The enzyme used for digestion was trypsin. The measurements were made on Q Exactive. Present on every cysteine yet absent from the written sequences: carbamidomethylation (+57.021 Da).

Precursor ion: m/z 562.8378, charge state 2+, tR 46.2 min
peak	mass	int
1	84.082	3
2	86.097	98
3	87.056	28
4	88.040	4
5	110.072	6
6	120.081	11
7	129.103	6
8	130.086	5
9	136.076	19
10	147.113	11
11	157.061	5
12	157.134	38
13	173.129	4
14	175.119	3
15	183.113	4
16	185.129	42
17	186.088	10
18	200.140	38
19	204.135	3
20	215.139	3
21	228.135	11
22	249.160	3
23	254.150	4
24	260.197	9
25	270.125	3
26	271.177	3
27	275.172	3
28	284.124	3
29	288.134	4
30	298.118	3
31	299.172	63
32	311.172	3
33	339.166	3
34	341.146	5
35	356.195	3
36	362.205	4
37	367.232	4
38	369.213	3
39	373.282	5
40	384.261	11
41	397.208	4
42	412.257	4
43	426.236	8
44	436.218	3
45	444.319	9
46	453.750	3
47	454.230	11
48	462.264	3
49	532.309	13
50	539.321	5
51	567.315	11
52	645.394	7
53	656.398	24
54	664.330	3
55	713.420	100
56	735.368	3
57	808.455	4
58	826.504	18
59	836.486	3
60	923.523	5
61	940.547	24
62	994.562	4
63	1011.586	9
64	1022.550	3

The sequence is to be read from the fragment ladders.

Given a precursor m/z of 562.8378 and a charge of 2+, the neutral mass equals 1123.661 Da.

For the y series, read from the C-terminus and start from water plus a proton (19.018):
y1 147.113: +128.095 = K
y2 260.197: +113.084 = L/I
y3 373.282: +113.085 = L/I
y4 444.319: +71.037 = A
y6 656.398: +212.079 = a mass that would fit D + P
y7 713.420: +57.022 = G
y8 826.504: +113.084 = L/I
y9 940.547: +114.043 = N
y10 1011.586: +71.039 = A
From the final y ion to the full peptide (MH+): 113.08 = L/I

The b-ion series, read from the N-terminus, with a start of 1.007 (one proton):
b2 185.129: +184.122 = a mass that would fit A + L/I
b3 299.172: +114.043 = N
b4 412.257: +113.085 = L/I

These singly charged ions give only part of the sequence: LANLG{212.079}ALLK. Each L may be isoleucine.

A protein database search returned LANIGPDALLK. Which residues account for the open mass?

PD accounts for the 212.079 gap (calc. 212.080).
Calculated mass 1123.660 Da; observed 1123.661 Da.

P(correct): 0.99
What each peak is: 147.113 y(1), 260.197 y(2), 373.282 y(3), 444.319 y(4), 656.398 y(6), 713.420 y(7), 826.504 y(8), 940.547 y(9), 1011.586 y(10), 185.129 b(2), 299.172 b(3), 412.257 b(4), 129.103 y(1)-H2O, 130.086 y(1)-NH3, 923.523 y(9)-NH3, 462.264 y(9)-NH3++, 994.562 y(10)-NH3, 664.330 b(7)-NH3, 735.368 b(8)-NH3, 157.134 a(2), 271.177 a(3), 384.261 a(4), 186.088 int(AN), 200.140 int(NI-CO), 228.135 int(NI), 284.124 int(PDA), 341.146 int(GPDA), 356.195 int(ANIG), 397.208 int(PDAL), 84.082 Imm-K-NH3, 86.097 Imm-L/I, 87.056 Imm-N, 88.040 Imm-D
Probable second peptide in the scan: EWYIGLSAGK (2+), giving 204.135 y(2), 275.172 y(3), 362.205 y(4), 532.309 y(6), 645.394 y(7), 808.455 y(8)